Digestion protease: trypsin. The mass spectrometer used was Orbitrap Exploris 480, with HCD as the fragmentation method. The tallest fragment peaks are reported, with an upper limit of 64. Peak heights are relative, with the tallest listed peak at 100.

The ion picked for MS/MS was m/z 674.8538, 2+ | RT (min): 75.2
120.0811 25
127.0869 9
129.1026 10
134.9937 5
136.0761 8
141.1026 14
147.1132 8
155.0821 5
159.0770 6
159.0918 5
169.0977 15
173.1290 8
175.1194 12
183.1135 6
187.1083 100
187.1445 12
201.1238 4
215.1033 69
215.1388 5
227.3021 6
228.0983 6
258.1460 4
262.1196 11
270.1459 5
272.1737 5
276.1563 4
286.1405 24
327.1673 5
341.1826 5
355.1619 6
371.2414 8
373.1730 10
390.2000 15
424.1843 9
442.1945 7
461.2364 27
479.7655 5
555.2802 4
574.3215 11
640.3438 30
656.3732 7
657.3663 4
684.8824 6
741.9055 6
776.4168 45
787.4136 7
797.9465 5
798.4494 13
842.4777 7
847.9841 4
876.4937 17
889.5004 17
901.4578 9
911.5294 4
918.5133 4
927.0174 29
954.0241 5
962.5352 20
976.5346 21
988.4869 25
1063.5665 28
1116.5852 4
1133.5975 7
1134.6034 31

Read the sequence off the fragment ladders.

The 2+ precursor at m/z 674.8538 corresponds to a neutral mass of 1347.693 Da.

y fragments, read from the C-terminus, starting with one water and one proton (19.018):
y1 147.1132: +128.0954 = K
y2 276.1563: +129.0431 = E
y3 390.2000: +114.0437 = N
y4 461.2364: +71.0364 = A
y5 574.3215: +113.0851 = L/I
y7 776.4168: +202.0953 = maybe A + M, or T + T; order not shown
y8 889.5004: +113.0836 = L/I
y9 976.5346: +87.0342 = S
y10 1063.5665: +87.0319 = S
y11 1134.6034: +71.0369 = A
What remains between the final y ion and the whole peptide (MH+)? 214.10 = maybe D + V; order not shown

b series read N-terminus first; origin at a proton (1.007):
b2 215.1033: +214.0960 = maybe D + V; order not shown
b3 286.1405: +71.0372 = A
b4 373.1730: +87.0325 = S

That gives <214.0960>ASSL<202.0953>LANEK; these steps do not settle the rest. Mass does not tell L from I, so L stands for either.

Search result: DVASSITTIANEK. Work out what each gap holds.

214.0960: DV, 214.095 by calculation
202.0953: TT, 202.095 by calculation
Total: 1347.688 Da calculated, 1347.693 Da from the precursor.

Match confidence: firm, 99%
Explained peaks:
m/z 147.1132: y1 +K
m/z 276.1563: y2 +E
m/z 390.2000: y3 +N
m/z 461.2364: y4 +A
m/z 574.3215: y5 +I
m/z 776.4168: y7 +TT
m/z 889.5004: y8 +I
m/z 976.5346: y9 +S
m/z 1063.5665: y10 +S
m/z 1134.6034: y11 +A
m/z 215.1033: b2 +DV
m/z 286.1405: b3 +A
m/z 373.1730: b4 +S
m/z 129.1026: y1-H2O
m/z 479.7655: y9-H2O²⁺
m/z 1116.5852: y11-H2O
m/z 355.1619: b4-H2O
m/z 442.1945: b5-H2O
m/z 555.2802: b6-H2O
m/z 187.1083: a2
m/z 258.1460: a3
m/z 159.0770: int. AS
m/z 173.1290: int. SI-CO
m/z 183.1135: int. SI-H2O
m/z 187.1445: int. IT-CO
m/z 201.1238: int. SI
m/z 215.1388: int. IT